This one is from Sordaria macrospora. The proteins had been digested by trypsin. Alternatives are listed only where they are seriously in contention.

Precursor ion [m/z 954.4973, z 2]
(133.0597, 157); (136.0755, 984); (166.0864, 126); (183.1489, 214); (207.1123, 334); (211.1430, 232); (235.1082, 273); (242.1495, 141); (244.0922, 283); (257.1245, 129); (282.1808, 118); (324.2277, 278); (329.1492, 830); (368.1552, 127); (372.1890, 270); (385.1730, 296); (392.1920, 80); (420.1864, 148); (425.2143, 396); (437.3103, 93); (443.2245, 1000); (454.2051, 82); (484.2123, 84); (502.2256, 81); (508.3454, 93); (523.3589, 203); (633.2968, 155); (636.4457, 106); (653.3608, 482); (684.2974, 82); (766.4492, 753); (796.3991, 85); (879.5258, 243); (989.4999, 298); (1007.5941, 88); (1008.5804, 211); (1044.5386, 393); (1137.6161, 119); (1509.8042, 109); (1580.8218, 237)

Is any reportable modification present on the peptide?
No, there is none to report.

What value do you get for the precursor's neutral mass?
The m/z less the proton mass (1.00728), all multiplied by 2, is 1906.980 Da.

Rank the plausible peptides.
1. DQKAPIILQTSQGGAAYF | high, 99%

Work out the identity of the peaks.
136.0755	Imm-Y
166.0864	y1
183.1489	internal PI-CO
207.1123	internal AY-CO
211.1430	internal PI
235.1082	internal AY
242.1495	internal LQ
244.0922	b2
257.1245	internal GGAA
282.1808	internal API
324.2277	internal PII
329.1492	y2
372.1890	b3
425.2143	b4-H2O
437.3103	internal PIIL
443.2245	b4
653.3608	b6
766.4492	b7
879.5258	b8
1007.5941	b9

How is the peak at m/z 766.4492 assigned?
Ion b7 is the peak at m/z 766.4492: the first 7 residues (DQKAPII), charge 1+.

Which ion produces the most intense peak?
What appears at m/z 443.2245 is b4, namely the first 4 residues (DQKA), charge 1+.

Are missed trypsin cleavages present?
1, C-terminal to K3.